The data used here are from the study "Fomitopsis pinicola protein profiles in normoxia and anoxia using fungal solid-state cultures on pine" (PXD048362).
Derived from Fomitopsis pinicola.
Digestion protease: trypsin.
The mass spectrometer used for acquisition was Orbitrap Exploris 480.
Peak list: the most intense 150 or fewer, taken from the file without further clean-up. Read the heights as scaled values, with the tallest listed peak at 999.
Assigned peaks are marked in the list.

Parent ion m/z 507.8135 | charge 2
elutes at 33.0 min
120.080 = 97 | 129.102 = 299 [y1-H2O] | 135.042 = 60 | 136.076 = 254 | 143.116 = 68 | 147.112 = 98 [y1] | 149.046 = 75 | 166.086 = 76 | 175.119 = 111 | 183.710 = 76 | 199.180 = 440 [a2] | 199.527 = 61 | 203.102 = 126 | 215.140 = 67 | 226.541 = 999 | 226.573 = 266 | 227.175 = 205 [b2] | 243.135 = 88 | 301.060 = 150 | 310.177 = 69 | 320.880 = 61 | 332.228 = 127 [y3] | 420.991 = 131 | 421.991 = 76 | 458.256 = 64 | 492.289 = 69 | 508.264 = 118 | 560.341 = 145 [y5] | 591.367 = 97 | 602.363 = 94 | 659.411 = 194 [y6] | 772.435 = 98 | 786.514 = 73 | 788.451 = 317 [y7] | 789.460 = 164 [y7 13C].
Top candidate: LLEVLDKGK, 98%
PTMs: none; Monoisotopic mass: 1013.6121 Da; Precursor error: +0.3 ppm; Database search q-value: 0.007; Observed mass: 1013.612 Da; Residues whose order the peaks leave open: L5-D6, K7-G8